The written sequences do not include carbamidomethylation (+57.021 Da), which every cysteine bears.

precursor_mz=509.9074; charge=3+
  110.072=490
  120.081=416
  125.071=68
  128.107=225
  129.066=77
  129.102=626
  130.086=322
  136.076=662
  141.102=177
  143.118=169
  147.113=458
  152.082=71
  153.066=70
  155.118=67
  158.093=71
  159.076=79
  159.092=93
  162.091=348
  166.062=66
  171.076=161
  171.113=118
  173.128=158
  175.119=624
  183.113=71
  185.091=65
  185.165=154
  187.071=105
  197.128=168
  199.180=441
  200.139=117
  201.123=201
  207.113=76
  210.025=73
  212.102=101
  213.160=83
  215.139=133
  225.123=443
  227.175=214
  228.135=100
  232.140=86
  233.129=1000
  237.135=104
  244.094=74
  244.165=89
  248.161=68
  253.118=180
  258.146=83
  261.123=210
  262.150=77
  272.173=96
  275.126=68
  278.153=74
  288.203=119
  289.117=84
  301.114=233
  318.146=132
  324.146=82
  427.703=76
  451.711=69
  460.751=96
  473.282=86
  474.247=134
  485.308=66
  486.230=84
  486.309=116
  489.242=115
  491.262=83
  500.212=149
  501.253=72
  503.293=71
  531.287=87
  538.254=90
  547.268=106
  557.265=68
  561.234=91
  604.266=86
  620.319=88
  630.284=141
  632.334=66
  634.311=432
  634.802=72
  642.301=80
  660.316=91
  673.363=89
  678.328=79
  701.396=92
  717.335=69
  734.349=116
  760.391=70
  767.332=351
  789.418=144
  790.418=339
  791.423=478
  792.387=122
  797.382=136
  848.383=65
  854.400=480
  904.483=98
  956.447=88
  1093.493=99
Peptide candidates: {"(+26.02)-AYGENIGYSEKDR": 0.85, "none of these": 0.15}
PTMs: an acetaldehyde adduct on the N-terminus
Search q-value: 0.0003
Protein match: Sodium/potassium-transporting ATPase subunit beta-1 (Atp1b1, P14094)
Residues: 279-291
Neutral mass: 1526.700 Da
Peak labels: a2 = 233.13; immonium Y = 136.08; y1 = 175.12; y7 = 854.40; y5 = 634.31; internal GEN = 301.11; b2 = 261.12; y6 = 797.38; b3 = 318.15; b5 = 561.23; y7^2+ = 427.70; y1-NH3 = 158.09

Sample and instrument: The sample under study is from Mus musculus. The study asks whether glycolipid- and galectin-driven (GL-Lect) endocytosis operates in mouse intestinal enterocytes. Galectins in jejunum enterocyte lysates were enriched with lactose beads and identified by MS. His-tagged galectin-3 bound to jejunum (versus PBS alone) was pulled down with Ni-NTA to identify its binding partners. Conditions of this sample: strain: C57BL/6; material: jejunum enterocytes. Protease used: trypsin. Method used for fragmentation: HCD.